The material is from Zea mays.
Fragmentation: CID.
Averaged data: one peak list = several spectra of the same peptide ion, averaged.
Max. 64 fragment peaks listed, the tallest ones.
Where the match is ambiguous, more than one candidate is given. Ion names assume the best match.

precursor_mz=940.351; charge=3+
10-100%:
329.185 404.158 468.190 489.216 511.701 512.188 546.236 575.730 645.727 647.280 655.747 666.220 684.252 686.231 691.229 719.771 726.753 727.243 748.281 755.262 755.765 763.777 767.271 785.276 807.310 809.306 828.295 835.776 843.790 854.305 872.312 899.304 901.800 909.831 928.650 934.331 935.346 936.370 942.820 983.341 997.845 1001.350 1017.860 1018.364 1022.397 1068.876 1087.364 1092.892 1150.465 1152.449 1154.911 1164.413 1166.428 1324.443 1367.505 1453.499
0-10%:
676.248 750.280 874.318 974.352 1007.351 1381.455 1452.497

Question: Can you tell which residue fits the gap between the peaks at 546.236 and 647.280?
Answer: The peaks are 101.044 apart, matching threonine (T) with residue mass 101.048.

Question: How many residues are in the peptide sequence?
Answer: Number of residues: 25.

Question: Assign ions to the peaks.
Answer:
329.185,y(3) +GPR
489.216,y(4) +C(cam)
546.236,y(5) +G
647.280,y(6) +T
807.310,y(7) +C(cam)
404.158,y(7) 2+
468.190,y(8) 2+ +Q
1022.397,y(9) +S
511.701,y(9) 2+
1150.465,y(10) +Q
575.730,y(10) 2+
655.747,y(11) 2+ +C(cam)
1367.505,y(12) +G
719.771,y(13) 2+ +A
748.281,y(14) 2+ +G
828.295,y(15) 2+ +C(cam)
909.831,y(16) 2+ +Y
974.352,y(17) 2+ +E
1017.860,y(18) 2+ +S
512.188,b(4)
785.276,b(7) +GDT
872.312,b(8) +S
1001.350,b(9) +E
1164.413,b(10) +Y
1324.443,b(11) +C(cam)
1381.455,b(12) +G
1452.497,b(13) +A
666.220,b(6)-H2O
767.271,b(7)-H2O
854.305,b(8)-H2O
983.341,b(9)-H2O
934.331,precursor-H2O 3+
1018.364,y(18) 2+ isotope
1453.499,b(13) isotope

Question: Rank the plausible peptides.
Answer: {"FGFC(cam)GDTSEYC(cam)GAGC(cam)QSQC(cam)TGC(cam)GPR": "secure, 99%"}

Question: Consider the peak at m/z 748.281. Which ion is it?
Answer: The ion observed at m/z 748.281 is y(14) 2+. It represents the last 14 residues (GAGCQSQCTGCGPR), charge 2+.

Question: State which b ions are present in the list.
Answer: b4, b7, b8, b9, b10, b11, b12 and b13.

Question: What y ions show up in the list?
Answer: y3, y4, y5, y6, y7, y8, y9, y10, y11, y12, y13, y14, y15, y16, y17 and y18.